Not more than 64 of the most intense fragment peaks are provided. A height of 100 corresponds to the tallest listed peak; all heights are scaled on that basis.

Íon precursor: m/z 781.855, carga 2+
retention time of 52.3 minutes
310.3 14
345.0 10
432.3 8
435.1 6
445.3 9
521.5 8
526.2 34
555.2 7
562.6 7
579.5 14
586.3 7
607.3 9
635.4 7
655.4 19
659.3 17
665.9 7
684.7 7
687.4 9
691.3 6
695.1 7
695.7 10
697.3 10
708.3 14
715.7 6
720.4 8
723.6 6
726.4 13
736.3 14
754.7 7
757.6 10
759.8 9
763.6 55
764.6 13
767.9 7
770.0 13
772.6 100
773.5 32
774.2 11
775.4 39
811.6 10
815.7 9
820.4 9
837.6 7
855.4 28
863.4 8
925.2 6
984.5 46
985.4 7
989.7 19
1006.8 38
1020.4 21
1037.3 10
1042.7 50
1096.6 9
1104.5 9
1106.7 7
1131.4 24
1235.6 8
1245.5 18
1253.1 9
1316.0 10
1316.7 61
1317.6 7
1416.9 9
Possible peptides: {"FVANFEEAESEYK": "almost certain"}
PTMs: none; Calculated mass: 1561.6937 Da; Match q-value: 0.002; Protein's organism: Butyrivibrio fibrisolvens; Neutral mass: 1561.695 Da; Residues the ladder does not order: F1-V2, S10-E11, Y12-K13
Ion assignments: [(310.3, "y2"), (526.2, "y4"), (655.4, "y5"), (726.4, "y6"), (855.4, "y7"), (984.5, "y8"), (1131.4, "y9"), (1245.5, "y10"), (1316.7, "y11"), (432.3, "b4"), (579.5, "b5"), (1037.3, "b9"), (691.3, "b6-NH3"), (820.4, "b7-NH3"), (1020.4, "b9-NH3"), (1106.7, "b10-H2O"), (1235.6, "b11-H2O"), (1096.6, "a10"), (772.6, "p-H2O(2+)"), (985.4, "y8 isotope"), (1317.6, "y11 isotope")]

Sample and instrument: Protease: trypsin. MS2 fragmentation method: CID. Fragment m/z values are accurate only to about 0.5.